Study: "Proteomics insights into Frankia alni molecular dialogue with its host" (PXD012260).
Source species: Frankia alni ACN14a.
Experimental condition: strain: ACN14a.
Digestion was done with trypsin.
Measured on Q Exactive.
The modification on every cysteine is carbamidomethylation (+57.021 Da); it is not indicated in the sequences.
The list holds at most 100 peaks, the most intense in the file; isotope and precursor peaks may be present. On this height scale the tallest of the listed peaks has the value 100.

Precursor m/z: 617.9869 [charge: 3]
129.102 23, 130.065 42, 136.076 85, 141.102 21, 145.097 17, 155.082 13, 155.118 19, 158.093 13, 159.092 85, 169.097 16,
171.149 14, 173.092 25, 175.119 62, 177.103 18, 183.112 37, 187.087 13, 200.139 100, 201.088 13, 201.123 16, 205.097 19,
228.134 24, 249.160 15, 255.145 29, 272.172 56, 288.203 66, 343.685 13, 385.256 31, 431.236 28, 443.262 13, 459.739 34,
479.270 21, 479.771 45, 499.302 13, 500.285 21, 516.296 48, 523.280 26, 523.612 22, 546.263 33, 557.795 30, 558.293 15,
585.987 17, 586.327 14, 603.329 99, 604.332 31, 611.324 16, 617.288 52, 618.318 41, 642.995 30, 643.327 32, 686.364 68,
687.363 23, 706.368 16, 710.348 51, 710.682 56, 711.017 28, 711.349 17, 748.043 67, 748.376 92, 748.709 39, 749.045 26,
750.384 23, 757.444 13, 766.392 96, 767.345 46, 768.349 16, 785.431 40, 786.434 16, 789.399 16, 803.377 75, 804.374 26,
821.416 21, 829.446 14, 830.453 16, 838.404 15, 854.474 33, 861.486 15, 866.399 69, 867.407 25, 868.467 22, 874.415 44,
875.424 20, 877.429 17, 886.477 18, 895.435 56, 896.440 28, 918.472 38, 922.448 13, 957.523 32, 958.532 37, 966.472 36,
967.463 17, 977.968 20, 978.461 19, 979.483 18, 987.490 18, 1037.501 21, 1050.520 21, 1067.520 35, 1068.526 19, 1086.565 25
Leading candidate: KGSGLGWVTAEYSMLPR 99%
PTMs: none
Theoretical neutral mass: 1850.9349 Da
Error: +2.1 ppm
Explained intensity: 37%
Cleavages seen: 12 of 16
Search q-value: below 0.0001
Protein match: Ribonuclease PH (rph, Q0RQL5)
Location: 10-26
Organism: Frankia alni
Order not shown by the fragments: K1-L5
Ion assignments:
* 175.119 = y1
* 272.172 = y2
* 385.256 = y3
* 516.296 = y4
* 603.329 = y5
* 766.392 = y6
* 895.435 = y7
* 966.472 = y8
* 1067.520 = y9
* 443.262 = b5
* 500.285 = b6
* 686.364 = b7
* 343.685 = b7²⁺
* 785.431 = b8
* 886.477 = b9
* 957.523 = b10
* 1086.565 = b11
* 158.093 = y1-NH3
* 877.429 = y7-H2O
* 169.097 = b2-NH3
* 255.145 = b3-H2O
* 868.467 = b9-H2O
* 228.134 = int(GLG)
* 136.076 = Imm-Y
* 159.092 = Imm-W
* 604.332 = y5+i
* 687.363 = b7+i
* 786.434 = b8+i
* 896.440 = y7+i
* 958.532 = b10+i
* 1068.526 = y9+i